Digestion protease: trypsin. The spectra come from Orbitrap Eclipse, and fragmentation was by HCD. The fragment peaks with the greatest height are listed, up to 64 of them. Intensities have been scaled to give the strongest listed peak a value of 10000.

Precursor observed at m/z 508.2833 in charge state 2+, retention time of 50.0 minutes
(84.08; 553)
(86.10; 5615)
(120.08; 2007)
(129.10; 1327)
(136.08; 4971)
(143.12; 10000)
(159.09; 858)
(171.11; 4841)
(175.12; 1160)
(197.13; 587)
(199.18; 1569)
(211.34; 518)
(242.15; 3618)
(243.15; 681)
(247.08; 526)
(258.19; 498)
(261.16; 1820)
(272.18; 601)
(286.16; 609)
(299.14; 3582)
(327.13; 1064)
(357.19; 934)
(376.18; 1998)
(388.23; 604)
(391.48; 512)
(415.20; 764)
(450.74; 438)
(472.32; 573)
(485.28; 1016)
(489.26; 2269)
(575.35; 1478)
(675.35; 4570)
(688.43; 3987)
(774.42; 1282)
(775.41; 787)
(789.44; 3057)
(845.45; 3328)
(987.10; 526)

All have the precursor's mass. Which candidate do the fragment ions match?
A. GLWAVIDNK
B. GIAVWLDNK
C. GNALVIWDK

The peptide is GIAVWLDNK (B). Match counts for b and y ions: 6 for A, 8 for B and 0 for C.

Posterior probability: 0.99
Labelled peaks: 84.08 immonium K-NH3; 86.10 immonium L/I; 129.10 y_1-H2O+; 143.12 a_2+; 159.09 immonium W; 171.11 b_2+; 242.15 b_3+; 243.15 y_2-H2O+; 261.16 y_2+; 286.16 internal VW; 357.19 internal AVW; 376.18 y_3+; 415.20 internal WLD; 489.26 y_4+; 675.35 y_5+; 774.42 y_6+; 845.45 y_7+